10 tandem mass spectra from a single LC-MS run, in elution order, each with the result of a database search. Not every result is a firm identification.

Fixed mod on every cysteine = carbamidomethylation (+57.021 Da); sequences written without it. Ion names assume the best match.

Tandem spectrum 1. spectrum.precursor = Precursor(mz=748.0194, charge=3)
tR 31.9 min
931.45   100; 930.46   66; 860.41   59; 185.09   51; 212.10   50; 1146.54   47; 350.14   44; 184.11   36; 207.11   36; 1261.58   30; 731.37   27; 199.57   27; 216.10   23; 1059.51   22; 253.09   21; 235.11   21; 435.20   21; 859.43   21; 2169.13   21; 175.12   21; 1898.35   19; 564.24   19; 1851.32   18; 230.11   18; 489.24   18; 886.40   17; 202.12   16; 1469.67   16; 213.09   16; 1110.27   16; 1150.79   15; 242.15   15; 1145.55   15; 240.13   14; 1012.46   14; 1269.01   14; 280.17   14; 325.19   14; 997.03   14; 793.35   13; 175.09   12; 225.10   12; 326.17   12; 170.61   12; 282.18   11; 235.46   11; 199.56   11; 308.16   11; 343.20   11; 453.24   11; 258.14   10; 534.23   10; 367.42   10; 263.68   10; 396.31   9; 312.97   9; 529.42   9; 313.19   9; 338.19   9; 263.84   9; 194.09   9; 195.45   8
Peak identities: b2-H2O+ at 212.10, y3+ at 435.20, y4+ at 564.24, b2+ at 230.11, y14++ at 886.40, a2+ at 202.12, b2-NH3+ at 213.09, y9-H2O+ at 1145.55, b3-H2O+ at 325.19, y6+ at 793.35, b3-NH3+ at 326.17, b3+ at 343.20, b4-H2O+ at 453.24, y2-NH3+ at 258.14
Assignment: QTLQTNTEYDRVTQECQK
Conf.: 0.90
PTMs: only the fixed ones | Precursor neutral mass: 2241.036 Da

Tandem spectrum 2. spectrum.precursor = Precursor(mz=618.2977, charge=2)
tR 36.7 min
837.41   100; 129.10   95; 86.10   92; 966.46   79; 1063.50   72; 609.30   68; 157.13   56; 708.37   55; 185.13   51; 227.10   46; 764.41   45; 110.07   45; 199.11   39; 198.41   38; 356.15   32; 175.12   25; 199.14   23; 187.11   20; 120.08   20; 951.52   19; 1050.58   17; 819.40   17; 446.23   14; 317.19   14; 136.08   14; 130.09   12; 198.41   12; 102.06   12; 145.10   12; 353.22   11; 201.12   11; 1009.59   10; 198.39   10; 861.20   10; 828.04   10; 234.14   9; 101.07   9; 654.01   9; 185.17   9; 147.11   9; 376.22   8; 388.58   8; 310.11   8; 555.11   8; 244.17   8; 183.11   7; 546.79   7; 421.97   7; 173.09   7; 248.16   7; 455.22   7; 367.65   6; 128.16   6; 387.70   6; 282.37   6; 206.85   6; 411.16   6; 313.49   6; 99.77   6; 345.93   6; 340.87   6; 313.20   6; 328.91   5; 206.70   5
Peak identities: y7+ at 837.41, y8+ at 966.46, y9+ at 1063.50, y5+ at 609.30, y6+ at 708.37, int PEE at 356.15, y1+ at 175.12, y7-H2O+ at 819.40, y4+ at 446.23, y3+ at 317.19, immonium Y at 136.08, immonium E at 102.06, a2+ at 145.10, b2+ at 173.09
Assignment: ATPEEVYEAAR
Conf.: 0.99
PTMs: none | Precursor neutral mass: 1234.581 Da

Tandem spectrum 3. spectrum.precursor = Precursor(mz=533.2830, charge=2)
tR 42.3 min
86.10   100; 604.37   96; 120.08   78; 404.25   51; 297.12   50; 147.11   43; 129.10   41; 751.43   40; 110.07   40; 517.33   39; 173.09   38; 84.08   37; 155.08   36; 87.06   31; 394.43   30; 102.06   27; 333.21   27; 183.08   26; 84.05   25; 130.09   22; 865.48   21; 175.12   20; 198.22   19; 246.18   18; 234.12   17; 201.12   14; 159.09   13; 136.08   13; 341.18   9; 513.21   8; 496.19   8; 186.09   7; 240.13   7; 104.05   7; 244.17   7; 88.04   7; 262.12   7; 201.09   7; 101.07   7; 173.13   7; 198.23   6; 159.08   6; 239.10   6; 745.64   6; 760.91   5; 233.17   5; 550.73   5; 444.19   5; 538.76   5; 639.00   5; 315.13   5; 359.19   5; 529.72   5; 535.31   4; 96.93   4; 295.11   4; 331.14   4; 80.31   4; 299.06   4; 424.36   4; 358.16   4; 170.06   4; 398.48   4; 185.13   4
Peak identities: immonium L/I at 86.10, y6+ at 604.37, immonium F at 120.08, y4+ at 404.25, b3-H2O+ at 297.12, y1+ at 147.11, y1-H2O+ at 129.10, y7+ at 751.43, y5+ at 517.33, a2+ at 173.09, immonium K-NH3 at 84.08, immonium N at 87.06, a1+ at 102.06, y3+ at 333.21, b2-H2O+ at 183.08, immonium E-H2O at 84.05, y1-NH3+ at 130.09, y8+ at 865.48, y2+ at 246.18, int NF-CO at 234.12, int SL at 201.12, int AN at 186.09, int NF at 262.12, b2+ at 201.09, int SL-CO at 173.13, int AS at 159.08, b4-H2O+ at 444.19, b3+ at 315.13, int SLAS at 359.19, int LA at 185.13
Assignment: EANFSLASVK
Conf.: 0.99
PTMs: none | Precursor neutral mass: 1064.551 Da

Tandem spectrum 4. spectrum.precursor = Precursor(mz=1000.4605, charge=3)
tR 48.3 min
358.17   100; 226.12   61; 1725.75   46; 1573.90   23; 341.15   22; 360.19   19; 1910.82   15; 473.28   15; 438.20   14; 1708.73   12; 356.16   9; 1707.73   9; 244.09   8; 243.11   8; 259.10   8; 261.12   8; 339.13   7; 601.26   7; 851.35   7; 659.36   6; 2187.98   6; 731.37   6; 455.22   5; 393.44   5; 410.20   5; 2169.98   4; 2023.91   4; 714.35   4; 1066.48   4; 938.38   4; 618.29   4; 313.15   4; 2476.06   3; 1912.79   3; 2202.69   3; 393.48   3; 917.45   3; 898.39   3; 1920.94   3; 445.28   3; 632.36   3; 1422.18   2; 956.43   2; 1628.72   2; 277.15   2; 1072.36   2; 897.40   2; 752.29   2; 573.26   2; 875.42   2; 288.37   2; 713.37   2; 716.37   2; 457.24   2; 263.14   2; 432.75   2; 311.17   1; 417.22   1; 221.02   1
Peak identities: y3+ at 358.17, y3-NH3+ at 341.15, int PVY at 360.19, int PVYL at 473.28, b5-NH3+ at 438.20, b4+ at 356.16, y2-NH3+ at 244.09, y2-H2O+ at 243.11, b3+ at 259.10, y2+ at 261.12, b4-NH3+ at 339.13, b6-NH3+ at 601.26, int PVYLW at 659.36, b7+ at 731.37, b5+ at 455.22, b7-NH3+ at 714.35, b6+ at 618.29, b8+ at 917.45, b7-H2O+ at 713.37, y4+ at 457.24, int NPV at 311.17
Assignment: SGNPVYLWPEGSDHEVSKPDSSSSVPQN
Conf.: 0.90
PTMs: none | Precursor neutral mass: 2998.360 Da

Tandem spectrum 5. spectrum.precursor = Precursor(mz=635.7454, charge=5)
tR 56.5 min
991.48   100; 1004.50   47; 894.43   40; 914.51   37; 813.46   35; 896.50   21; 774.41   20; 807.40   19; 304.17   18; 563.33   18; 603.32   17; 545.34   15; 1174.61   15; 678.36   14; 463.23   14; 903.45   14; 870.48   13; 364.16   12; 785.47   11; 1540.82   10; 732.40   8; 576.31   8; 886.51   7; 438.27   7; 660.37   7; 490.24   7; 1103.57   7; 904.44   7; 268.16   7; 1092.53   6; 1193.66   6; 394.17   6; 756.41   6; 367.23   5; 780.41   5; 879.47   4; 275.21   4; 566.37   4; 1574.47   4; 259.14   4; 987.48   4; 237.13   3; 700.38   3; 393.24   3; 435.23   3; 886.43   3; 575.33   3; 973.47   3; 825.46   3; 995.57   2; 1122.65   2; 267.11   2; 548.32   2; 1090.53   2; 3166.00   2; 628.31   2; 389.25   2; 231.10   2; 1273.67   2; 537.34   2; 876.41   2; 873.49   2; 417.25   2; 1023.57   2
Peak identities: y9+ at 1004.50, y7+ at 774.41, b3+ at 304.17, y5+ at 545.34, y11+ at 1174.61, int PEHV at 463.23, y8+ at 903.45, int PEH at 364.16, y15+ at 1540.82, int PGIVA at 438.27, y6+ at 660.37, y10+ at 1103.57, int PGI at 268.16, y7-H2O+ at 756.41, int GVLP at 367.23, b7+ at 780.41, b8+ at 879.47, y2+ at 275.21, y9-NH3+ at 987.48, int HVPT at 435.23, y8-NH3+ at 886.43, int PTVGCL at 628.31, a4+ at 389.25, y12+ at 1273.67, int PGIVAV at 537.34, b4+ at 417.25
Assignment: FGVLPEHVPTVGCLKPGIVAVTENDGNVKK
Conf.: 0.90
PTMs: only the fixed ones | Precursor neutral mass: 3173.691 Da
Further peaks fit a co-eluting peptide: FADRIPITPSEDFQLR [z=3] - b4+ at 490.24, y4+ at 563.33, b5+ at 603.32, y5+ at 678.36, b6+ at 700.38, y6+ at 807.40, b7+ at 813.46, y7+ at 894.43, b8+ at 914.51, y8+ at 991.48, y9+ at 1092.53

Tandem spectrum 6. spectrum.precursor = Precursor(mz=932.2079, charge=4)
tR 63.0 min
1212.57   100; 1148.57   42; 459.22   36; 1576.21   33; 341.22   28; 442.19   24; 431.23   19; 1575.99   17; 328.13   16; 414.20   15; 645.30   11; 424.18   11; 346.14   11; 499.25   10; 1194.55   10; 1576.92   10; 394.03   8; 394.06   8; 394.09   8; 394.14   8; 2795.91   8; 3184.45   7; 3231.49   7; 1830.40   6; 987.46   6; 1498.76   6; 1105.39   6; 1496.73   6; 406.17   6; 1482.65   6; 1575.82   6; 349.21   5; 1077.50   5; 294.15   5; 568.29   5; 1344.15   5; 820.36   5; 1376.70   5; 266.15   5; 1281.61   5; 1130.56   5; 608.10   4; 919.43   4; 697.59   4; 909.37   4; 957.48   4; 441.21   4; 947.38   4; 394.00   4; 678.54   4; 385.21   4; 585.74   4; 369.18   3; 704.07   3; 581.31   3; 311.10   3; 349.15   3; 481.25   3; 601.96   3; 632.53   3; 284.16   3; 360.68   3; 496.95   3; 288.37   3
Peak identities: y10+ at 1212.57, y10-CH4SO+ at 1148.57, b5+ at 459.22, b5-NH3+ at 442.19, a5+ at 431.23, b4-H2O+ at 328.13, y5+ at 645.30, b4+ at 346.14, int PSVTN at 499.25, y10-H2O+ at 1194.55, y8+ at 987.46, y2+ at 294.15, int PSV-H2O at 266.15, b5-H2O+ at 441.21, int PSVT at 385.21, y5-CH4SO+ at 581.31, int PSV at 284.16
Assignment: SGSNLPSVTNPDGLREDTIFVSNLPQNIDHDVM[Oxidation]K
Conf.: 0.60
Precursor neutral mass: 3724.802 Da

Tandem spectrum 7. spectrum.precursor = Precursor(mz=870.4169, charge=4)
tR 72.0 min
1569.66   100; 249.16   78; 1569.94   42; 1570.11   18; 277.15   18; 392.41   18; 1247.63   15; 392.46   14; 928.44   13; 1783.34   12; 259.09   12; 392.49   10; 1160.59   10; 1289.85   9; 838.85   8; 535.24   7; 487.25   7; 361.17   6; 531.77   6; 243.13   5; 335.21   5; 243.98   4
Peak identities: a2+ at 249.16, b2+ at 277.15, y10+ at 1247.63, b15++ at 928.44, y9+ at 1160.59, b4+ at 535.24
Assignment: YLEEEYIKDLLQNM[Oxidation]GDNFSAEEIRQTWK
Conf.: 0.60
Precursor neutral mass: 3477.638 Da

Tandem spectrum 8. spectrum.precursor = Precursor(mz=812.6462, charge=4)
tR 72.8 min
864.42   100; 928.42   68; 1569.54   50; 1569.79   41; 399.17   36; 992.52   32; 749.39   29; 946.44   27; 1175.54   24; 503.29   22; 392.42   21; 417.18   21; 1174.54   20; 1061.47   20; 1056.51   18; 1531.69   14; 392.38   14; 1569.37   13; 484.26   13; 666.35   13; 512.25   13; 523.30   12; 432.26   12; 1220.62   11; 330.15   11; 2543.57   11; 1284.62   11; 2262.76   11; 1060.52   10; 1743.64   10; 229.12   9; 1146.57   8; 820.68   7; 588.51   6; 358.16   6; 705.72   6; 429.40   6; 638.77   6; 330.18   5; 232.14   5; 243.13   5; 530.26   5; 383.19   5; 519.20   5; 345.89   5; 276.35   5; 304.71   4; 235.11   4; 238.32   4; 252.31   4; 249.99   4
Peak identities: y8-CH4SO+ at 864.42, y8+ at 928.42, y9-CH4SO+ at 992.52, y7-CH4SO+ at 749.39, y5+ at 503.29, b4-H2O+ at 417.18, y9+ at 1056.51, y6+ at 666.35, y4+ at 432.26, y11-CH4SO+ at 1220.62, b3-H2O+ at 330.15, y11+ at 1284.62, int DIE at 358.16, y2+ at 232.14, b5-H2O+ at 530.26
Assignment: EAFSLIDQNRDGFIDIEDLKDM[Oxidation]YASLGR
Conf.: 0.90
PTMs: oxidation on M22 | Precursor neutral mass: 3246.556 Da

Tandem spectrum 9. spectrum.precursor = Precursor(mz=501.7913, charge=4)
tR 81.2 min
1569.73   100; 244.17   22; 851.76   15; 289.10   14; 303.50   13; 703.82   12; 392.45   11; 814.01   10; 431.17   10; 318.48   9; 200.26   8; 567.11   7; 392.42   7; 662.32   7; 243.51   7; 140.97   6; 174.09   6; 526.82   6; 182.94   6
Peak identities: y2+ at 244.17, b3+ at 289.10, b5+ at 431.17
Assignment: CGAAAVAGFFKVLNLLKPK
Conf.: 0.60
Precursor neutral mass: 2003.136 Da

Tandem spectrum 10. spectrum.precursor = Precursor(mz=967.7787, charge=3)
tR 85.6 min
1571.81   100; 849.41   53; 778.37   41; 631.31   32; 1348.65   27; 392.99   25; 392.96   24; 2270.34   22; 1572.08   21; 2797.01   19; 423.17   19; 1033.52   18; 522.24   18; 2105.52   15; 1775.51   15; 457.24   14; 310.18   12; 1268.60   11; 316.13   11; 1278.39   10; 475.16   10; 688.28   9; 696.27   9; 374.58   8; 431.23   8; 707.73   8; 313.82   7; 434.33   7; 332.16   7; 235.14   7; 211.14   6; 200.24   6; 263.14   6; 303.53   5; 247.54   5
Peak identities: y7+ at 849.41, y6+ at 778.37, y5+ at 631.31, y11+ at 1348.65, b3+ at 423.17, y9+ at 1033.52, b4+ at 522.24, y3+ at 457.24, y2+ at 310.18, a2+ at 235.14, b2+ at 263.14
Assignment: VYCVVGDGESTEGSIWEALAFSSFYK
Conf.: 0.90
PTMs: only the fixed ones | Precursor neutral mass: 2900.314 Da

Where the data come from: Organism: Schistosoma mansoni. Sample conditions: material: esophageal fragment; time: adult, 45 days after mouse infection. The digest was prepared with trypsin.